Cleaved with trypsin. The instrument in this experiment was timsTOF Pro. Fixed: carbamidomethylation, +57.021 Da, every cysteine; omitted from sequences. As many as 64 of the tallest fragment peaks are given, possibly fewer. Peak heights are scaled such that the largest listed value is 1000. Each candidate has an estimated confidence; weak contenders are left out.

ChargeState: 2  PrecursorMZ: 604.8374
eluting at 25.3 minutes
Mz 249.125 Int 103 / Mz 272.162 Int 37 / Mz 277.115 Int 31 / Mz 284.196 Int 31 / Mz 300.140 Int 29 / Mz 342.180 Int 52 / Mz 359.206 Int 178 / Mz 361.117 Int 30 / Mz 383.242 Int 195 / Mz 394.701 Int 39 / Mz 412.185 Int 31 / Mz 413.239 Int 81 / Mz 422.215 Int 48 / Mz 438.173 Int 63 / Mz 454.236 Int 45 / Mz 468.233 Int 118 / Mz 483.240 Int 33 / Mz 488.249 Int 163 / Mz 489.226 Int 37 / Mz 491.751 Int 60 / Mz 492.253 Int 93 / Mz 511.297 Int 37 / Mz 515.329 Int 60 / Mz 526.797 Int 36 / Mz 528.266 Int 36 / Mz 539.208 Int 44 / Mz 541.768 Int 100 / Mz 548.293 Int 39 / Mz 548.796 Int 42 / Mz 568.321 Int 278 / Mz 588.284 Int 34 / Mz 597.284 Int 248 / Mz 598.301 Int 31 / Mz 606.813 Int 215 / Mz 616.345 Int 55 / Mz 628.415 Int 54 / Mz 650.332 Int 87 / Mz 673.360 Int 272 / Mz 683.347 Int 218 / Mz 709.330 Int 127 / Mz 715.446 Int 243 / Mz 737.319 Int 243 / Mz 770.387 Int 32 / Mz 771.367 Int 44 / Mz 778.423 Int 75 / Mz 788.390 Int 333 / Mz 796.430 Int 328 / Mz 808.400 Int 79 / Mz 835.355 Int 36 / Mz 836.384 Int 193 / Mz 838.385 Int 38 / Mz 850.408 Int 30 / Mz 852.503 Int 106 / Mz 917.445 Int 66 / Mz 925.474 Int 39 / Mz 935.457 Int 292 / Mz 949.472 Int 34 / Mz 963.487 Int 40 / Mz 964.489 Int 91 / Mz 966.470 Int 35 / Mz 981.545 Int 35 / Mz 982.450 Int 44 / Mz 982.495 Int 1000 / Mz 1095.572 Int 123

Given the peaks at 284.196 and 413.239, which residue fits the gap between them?
They sit 129.043 apart, and that matches glutamate (E) (residue mass 129.043).

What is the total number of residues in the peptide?
Its length is 11 residues.

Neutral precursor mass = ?
By the relation M = (m/z − 1.00728) × 2, M is 1207.660 Da.

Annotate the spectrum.
383.242 = y3 +HVK, 511.297 = y4 +Q, 568.321 = y5 +G, 683.347 = y6 +N[Deamidated], 342.180 = y6^2+, 796.430 = y7 +L, 925.474 = y8 +E, 982.495 = y9 +G, 491.751 = y9^2+, 1095.572 = y10 +I, 548.293 = y10^2+, 284.196 = b3 +IIG, 413.239 = b4 +E, 963.487 = b9, 454.236 = y8-18^2+, 964.489 = y9-18, 483.240 = y9-17^2+, 422.215 = internal-GQHV, 438.173 = internal-N[Deamidated]GQH, 548.796 = y10^2+ iso1

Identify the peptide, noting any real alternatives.
IIGELN[Deamidated]GQHVK
Estimated probability: 99%

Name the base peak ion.
m/z 982.495 represents y9, namely the last 9 residues (GELNGQHVK), charge 1+.